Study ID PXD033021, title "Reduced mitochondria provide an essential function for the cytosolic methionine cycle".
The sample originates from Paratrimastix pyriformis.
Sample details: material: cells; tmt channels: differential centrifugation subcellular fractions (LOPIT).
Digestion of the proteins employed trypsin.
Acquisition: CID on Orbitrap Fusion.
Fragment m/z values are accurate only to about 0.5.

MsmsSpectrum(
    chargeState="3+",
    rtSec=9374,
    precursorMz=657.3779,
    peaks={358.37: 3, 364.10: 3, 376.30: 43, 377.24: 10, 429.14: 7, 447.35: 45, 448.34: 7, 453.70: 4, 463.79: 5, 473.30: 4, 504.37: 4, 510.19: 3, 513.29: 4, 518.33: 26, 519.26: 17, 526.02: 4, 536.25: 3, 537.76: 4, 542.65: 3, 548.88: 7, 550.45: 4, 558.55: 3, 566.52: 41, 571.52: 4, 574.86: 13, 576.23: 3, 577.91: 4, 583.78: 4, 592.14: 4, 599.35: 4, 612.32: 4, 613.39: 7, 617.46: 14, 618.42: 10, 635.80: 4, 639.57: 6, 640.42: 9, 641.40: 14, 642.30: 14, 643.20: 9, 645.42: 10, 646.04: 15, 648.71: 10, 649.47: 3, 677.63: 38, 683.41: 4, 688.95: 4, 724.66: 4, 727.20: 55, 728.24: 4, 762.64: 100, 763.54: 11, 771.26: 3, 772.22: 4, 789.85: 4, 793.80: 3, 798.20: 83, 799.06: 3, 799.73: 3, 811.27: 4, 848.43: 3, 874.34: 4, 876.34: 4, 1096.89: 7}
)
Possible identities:
1) (tmt)-VTYDFAVAWAVAAK(tmt) (very strong)
PTMs: a TMT 6/10/11-plex tag on the N-terminus and a TMT 6/10/11-plex tag on K14
Formula: C89[13C]8H146N18[15N]2O23
Error: +2.0 ppm
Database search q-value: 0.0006
Source protein: Citrate lyase alpha chain (PAPYR_9652, A0ABQ8U7X2)
Species: Paratrimastix pyriformis
Residues the ladder does not order: V1-F5, A6-V7, A8-W9
Peak identities: 762.64 = b12^2+, 798.20 = b13^2+, 727.20 = b11^2+, 447.35 = y2, 376.30 = y1, 677.63 = b10^2+, 518.33 = y3, 642.30 = b9^2+, 617.46 = y4, 377.24 = y1 M+1, 448.34 = y2 M+1, 513.29 = b7^2+, 473.30 = y7^2+, 558.55 = y9^2+